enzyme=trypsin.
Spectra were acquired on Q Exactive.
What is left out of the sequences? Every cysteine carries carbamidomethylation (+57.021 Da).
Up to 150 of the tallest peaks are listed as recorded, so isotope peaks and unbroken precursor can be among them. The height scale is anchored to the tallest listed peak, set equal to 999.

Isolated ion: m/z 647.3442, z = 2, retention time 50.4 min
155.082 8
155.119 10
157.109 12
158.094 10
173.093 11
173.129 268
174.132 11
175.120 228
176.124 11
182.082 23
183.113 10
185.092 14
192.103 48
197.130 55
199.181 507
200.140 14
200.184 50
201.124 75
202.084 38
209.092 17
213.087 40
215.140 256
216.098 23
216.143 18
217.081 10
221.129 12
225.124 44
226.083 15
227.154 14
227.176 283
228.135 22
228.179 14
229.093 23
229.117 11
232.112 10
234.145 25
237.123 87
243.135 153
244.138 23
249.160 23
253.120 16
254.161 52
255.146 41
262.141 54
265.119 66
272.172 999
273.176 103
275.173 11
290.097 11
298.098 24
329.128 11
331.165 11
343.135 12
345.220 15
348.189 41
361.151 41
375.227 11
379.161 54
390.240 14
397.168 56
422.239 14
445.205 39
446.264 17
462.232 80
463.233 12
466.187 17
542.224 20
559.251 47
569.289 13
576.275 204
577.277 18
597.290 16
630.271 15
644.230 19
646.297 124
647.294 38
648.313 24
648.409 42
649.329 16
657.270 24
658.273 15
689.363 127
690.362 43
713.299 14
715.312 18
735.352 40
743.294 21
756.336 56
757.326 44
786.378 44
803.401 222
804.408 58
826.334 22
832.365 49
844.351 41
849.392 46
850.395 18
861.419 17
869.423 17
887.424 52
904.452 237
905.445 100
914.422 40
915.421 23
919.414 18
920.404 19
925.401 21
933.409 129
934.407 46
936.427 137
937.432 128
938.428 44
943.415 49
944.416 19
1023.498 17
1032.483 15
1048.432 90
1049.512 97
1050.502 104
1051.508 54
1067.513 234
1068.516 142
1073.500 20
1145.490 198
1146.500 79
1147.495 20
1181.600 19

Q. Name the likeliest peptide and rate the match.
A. LLYTNINNNSK
Assignment confidence: high, 99%

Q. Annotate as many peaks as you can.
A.
199.181: a(2)
200.184: a(2) iso1
227.176: b(2)
228.179: b(2) iso1
234.145: y(2)
331.165: y(3)-NH3
343.135: NNN internal
348.189: y(3)
361.151: YTN-H2O internal
379.161: YTN internal
390.240: b(3)
445.205: y(4)-NH3
462.232: y(4)
463.233: y(4) iso1
559.251: y(5)-NH3
576.275: y(5)
577.277: y(5) iso1
689.363: y(6)
690.362: y(6) iso1
786.378: y(7)-NH3
803.401: y(7)
804.408: y(7) iso1
887.424: y(8)-NH3
904.452: y(8)
1049.512: y(9)-H2O
1067.513: y(9)
1068.516: y(9) iso1

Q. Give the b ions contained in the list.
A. b2 and b3.